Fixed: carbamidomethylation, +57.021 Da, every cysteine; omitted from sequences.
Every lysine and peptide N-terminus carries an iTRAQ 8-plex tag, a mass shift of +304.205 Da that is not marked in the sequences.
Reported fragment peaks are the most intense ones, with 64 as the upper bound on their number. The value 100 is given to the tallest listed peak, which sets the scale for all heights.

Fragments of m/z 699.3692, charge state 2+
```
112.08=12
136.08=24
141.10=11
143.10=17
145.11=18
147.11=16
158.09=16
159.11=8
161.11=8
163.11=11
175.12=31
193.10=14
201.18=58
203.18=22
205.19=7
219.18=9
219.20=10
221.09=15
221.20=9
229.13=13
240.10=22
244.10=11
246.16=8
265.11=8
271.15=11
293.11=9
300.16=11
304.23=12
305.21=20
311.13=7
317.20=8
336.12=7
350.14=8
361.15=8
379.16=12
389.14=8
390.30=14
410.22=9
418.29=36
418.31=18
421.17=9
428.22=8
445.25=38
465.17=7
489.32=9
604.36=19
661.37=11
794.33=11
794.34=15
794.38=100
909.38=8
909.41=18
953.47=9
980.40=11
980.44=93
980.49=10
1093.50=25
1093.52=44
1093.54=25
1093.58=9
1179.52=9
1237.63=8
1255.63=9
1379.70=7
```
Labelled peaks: y1 +R 175.12 | y2 +A 246.16 | y3 +A 317.20 | y4 +Q 445.25 | y7 +GYE 794.38 | y8 +D 909.41 | y9 +A 980.44 | b2 +IA 489.32 | b3 +D 604.36 | y1-NH3 158.09 | y2-NH3 229.13 | y3-NH3 300.16 | y4-NH3 428.22 | a1 390.30 | internal DGY 336.12 | internal YEQ 421.17 | imm. Y 136.08 | tag ion 305.21
Top hit: IADGYEQAAR
How sure: 99%
Modifications: only the fixed ones
Chemical formula: C53[13C]7H96N17[15N]O20
Theoretical neutral mass: 1396.7253 Da
Error: -1.1 ppm
Share of listed intensity explained: 41%
Cleavages seen: 7 of 9
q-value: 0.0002
Source protein: T-complex protein 1 subunit epsilon (Cct5, Q68FQ0)
Organism: Rattus norvegicus
Order taken from the database: G4-E6

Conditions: This sample is of Rattus norvegicus origin. Experimental condition: strain: Sprague-Dawley; material: whole brain tissue; time: 24 h after surgery; mixed groups: cecal ligation and puncture sepsis and sham surgery. The peptides come from proteins digested with trypsin. Acquisition instrument: TripleTOF 5600.